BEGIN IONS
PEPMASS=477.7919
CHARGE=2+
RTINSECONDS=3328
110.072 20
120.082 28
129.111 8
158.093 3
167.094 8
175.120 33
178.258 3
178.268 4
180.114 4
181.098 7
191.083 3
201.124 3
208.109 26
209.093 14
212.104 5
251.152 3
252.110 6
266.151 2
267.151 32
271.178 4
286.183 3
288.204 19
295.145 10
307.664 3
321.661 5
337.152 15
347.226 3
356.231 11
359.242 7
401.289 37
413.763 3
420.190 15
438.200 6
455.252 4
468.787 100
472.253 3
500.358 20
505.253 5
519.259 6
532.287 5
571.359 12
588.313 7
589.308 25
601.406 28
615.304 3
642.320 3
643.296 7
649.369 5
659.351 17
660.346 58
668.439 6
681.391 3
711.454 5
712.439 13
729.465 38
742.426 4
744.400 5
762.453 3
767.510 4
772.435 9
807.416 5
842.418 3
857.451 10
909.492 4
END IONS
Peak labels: {"175.120": "y1 +R", "288.204": "y2 +I", "401.289": "y3 +I", "500.358": "y4 +V", "601.406": "y5 +T", "729.465": "y6 +Q", "413.763": "y7(2+) +P", "158.093": "y1-17", "271.178": "y2-17", "711.454": "y6-18", "712.439": "y6-17", "356.231": "y6-18(2+)", "208.109": "b2-18", "209.093": "b2-17", "337.152": "b3-17", "438.200": "b4-17", "649.369": "b6-18", "762.453": "b7-18", "468.787": "precursor-18(2+)", "201.124": "internal TV"}
Possible peptides:
1) QPQTVIIR - high
Modifications: none | Error: +3.6 ppm | Matched intensity: 50% | Cleavages seen: 7 of 7 | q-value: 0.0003 | Observed mass: 953.569 Da | Order taken from the database: none

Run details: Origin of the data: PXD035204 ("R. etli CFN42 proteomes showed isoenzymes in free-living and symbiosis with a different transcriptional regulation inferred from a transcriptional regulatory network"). Sample organism: Rhizobium etli CFN 42. Sample conditions: strain: CFN42; material: bacteroids from root nodules; setting: symbiosis with Phaseolus vulgaris; time: 18 days post-inoculation. Cleavage enzyme: trypsin. The spectra come from LTQ, and fragmentation was by HCD.